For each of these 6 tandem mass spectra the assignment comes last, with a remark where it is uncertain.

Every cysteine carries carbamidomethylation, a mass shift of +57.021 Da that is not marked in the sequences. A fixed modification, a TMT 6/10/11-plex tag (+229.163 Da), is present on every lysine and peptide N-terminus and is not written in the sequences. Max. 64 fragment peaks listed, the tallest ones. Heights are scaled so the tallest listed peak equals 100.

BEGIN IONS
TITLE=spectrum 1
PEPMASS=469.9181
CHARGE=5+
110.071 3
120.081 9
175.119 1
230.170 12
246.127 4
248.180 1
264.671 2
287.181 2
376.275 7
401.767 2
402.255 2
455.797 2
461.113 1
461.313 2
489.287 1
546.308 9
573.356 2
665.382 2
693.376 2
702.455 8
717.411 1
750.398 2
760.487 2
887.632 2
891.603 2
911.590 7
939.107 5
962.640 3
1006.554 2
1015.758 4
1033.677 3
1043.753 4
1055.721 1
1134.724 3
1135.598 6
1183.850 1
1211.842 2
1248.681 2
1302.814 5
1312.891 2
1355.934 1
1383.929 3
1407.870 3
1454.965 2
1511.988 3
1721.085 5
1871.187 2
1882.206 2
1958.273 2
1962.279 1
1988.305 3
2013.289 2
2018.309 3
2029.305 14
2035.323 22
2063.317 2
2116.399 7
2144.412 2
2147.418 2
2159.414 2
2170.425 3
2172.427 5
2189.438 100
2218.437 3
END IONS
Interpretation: VKKPATAAGTKK, probability 90%
Share of listed intensity explained: 17% | Observed mass: 2344.554 Da
Peak identities: tag ion 230.170, y1 376.275, y9 1302.814, b3 1043.753, a3 1015.758, y5 962.640, y6 1033.677, b7 1383.929, b9 1511.988, y7 1134.724, b6 1312.891, y4 891.603, b8 1454.965, b5 1211.842, a7 1355.934, a5 1183.850

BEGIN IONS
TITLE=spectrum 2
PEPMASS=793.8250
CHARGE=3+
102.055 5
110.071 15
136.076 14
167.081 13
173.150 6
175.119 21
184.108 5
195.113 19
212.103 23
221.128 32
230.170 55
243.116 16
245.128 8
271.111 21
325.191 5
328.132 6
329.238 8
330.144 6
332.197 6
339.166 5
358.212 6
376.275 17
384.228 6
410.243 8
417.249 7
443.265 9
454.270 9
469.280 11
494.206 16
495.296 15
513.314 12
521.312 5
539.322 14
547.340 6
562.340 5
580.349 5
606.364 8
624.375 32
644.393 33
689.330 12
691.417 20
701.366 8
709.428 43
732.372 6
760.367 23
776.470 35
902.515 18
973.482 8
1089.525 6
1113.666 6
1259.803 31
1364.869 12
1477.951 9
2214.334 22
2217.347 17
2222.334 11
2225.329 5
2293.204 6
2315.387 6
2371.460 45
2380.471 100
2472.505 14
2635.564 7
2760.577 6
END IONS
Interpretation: VVSHLIEKLPGSVGEK, probability 90%
Share of listed intensity explained: 15% | Observed mass: 2378.453 Da
Peak identities: tag ion 230.170, y7 902.515, y1 376.275, imm. H 110.071, b8 1364.869, b9 1477.951, b1 329.238, imm. E 102.055, y3 562.340

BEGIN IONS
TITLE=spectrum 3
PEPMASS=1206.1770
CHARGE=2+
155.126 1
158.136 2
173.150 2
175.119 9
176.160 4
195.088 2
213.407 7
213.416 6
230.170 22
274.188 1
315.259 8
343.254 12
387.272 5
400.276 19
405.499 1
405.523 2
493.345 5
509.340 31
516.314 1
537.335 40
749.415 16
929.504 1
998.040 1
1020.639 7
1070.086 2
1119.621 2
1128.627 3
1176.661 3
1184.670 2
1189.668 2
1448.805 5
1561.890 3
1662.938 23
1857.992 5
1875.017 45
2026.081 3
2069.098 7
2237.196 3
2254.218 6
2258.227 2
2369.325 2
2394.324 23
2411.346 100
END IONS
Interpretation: LGHPDTLNQGEFKELVR, probability 99%
Share of listed intensity explained: 82% | Observed mass: 2410.339 Da
Peak identities: precursor 2411.346, y14 1875.017, b3 537.335, a3 509.340, y12 1662.938, tag ion 230.170, b2 400.276, b5 749.415, b1 343.254, y1 175.119, a1 315.259, y16 2069.098, y6 1020.639, y10 1448.805, y3 387.272, y14-NH3 1857.992, y11 1561.890, internal GH 195.088, y8-NH3 1189.668, y2 274.188, y4 516.314, y14-NH3²⁺ 929.504

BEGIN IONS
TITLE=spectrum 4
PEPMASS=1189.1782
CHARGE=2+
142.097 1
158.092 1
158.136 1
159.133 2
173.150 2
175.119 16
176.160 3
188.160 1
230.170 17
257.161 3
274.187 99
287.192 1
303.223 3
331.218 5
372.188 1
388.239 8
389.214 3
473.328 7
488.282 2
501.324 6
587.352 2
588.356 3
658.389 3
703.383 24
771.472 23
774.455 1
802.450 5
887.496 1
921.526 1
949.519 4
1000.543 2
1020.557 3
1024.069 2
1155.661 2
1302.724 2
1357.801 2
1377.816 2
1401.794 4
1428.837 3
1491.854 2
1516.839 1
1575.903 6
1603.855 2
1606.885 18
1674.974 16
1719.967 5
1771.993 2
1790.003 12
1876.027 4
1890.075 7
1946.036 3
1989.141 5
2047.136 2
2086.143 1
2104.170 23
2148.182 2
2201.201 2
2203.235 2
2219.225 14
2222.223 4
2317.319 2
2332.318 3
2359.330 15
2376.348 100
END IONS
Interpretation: TGISDVFAKNDLAVVDVR, probability 99%
Share of listed intensity explained: 68% | Observed mass: 2376.342 Da
Peak identities: y2 274.187, b5 703.383, y7 771.472, b16 2104.170, b11 1606.885, tag ion 230.170, y1 175.119, y13 1674.974, y14 1790.003, b2 388.239, a3 473.328, b14 1890.075, b3 501.324, y12 1575.903, b1 331.218, b12 1719.967, b15 1989.141, b6 802.450, b7 949.519, y11 1428.837, y2-NH3 257.161, y6 658.389, b4 588.356, a1 303.223, y3 389.214, b8 1020.557, y14-H2O 1771.993, y9 1000.543, y5 587.352, b9 1377.816, y17²⁺ 1024.069, y4 488.282, y17 2047.136, b10 1491.854, y10 1357.801, b17 2203.235, y1-NH3 158.092, b16-H2O 2086.143, a6 774.455, b13-NH3²⁺ 887.496, a7 921.526, y3-NH3 372.188

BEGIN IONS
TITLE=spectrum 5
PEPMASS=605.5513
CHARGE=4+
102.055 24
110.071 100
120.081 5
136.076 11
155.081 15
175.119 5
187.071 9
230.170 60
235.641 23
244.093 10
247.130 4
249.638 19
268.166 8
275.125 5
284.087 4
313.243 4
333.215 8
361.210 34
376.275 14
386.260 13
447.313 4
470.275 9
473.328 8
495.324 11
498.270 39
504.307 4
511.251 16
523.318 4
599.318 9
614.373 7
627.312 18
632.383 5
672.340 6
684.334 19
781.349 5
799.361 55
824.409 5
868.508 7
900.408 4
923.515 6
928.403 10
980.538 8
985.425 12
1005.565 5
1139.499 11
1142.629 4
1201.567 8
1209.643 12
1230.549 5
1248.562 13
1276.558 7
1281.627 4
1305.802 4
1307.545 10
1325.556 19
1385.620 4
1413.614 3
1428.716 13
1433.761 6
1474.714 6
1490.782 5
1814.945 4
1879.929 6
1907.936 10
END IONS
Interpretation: NEHVDYVDVGGAYVGPTQNR, probability 60%
Observed mass: 2418.176 Da
Peak identities: imm. H 110.071, tag ion 230.170, imm. E 102.055, imm. Y 136.076, b8 1201.567, y6 672.340, y1 175.119, b5 824.409

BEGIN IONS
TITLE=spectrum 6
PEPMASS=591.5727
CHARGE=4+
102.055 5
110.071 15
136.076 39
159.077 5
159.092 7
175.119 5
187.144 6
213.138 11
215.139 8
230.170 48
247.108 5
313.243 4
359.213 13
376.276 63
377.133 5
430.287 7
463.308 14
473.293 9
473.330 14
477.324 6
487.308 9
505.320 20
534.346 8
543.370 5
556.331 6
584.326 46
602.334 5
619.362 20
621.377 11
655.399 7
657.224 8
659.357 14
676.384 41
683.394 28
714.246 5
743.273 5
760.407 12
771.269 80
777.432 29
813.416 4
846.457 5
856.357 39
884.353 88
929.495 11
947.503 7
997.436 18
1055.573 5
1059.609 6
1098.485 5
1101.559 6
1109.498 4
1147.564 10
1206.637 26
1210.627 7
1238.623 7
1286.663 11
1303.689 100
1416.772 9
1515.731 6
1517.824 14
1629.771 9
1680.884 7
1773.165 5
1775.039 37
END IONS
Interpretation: EPQVYTLPPSREEMTK, probability 99%
Share of listed intensity explained: 41% | Observed mass: 2362.262 Da
Peak identities: y9 1303.689, y1 376.276, tag ion 230.170, b3 584.326, imm. Y 136.076, b4 683.394, y8 1206.637, y11 1517.824, b1 359.213, y9-NH3 1286.663, b6-H2O 929.495, y10 1416.772, a4 655.399, y12 1680.884, b6 947.503, a3 556.331, y2 477.324, b5 846.457, imm. E 102.055

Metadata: Sample species: Homo sapiens. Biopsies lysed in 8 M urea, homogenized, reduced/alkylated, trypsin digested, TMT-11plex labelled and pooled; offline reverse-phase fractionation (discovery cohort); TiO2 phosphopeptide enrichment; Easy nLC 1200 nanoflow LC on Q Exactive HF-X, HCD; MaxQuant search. Protein digestion was performed with trypsin. Acquisition instrument: Q Exactive HF-X. Note that fragments of known charge are reported as if singly charged.